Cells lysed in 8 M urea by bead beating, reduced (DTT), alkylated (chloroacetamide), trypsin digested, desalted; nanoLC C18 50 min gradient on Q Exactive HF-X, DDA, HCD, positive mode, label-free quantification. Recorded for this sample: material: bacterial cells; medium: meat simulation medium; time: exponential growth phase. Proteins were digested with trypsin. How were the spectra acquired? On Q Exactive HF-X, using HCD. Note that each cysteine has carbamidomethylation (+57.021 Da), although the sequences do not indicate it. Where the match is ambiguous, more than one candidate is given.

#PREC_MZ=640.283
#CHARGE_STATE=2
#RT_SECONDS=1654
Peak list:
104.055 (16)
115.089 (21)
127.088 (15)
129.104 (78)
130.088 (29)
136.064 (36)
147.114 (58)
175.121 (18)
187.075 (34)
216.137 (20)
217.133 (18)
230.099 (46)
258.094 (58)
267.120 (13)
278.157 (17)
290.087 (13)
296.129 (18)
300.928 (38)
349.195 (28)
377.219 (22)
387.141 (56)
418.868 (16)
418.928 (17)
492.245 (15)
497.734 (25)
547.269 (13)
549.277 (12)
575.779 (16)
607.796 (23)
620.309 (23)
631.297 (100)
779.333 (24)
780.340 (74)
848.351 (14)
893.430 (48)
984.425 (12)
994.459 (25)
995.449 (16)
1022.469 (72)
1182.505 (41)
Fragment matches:
175.12	y1 +R
377.22	y3 +TT
492.25	y4 +D
620.31	y5 +Q
780.34	y6 +C
893.43	y7 +I
1022.47	y8 +E
1182.51	y9 +C
258.09	b2 +PC
387.14	b3 +E
230.10	a2
Interpretation: PCEICQDTTR [very strong, 99%]
Formula: C49H82N16O20S2
Theoretical neutral mass: 1278.5333 Da
Cleavages seen: 8 of 9
Measured neutral mass: 1278.551 Da
Peptide ends: one end was not made by the enzyme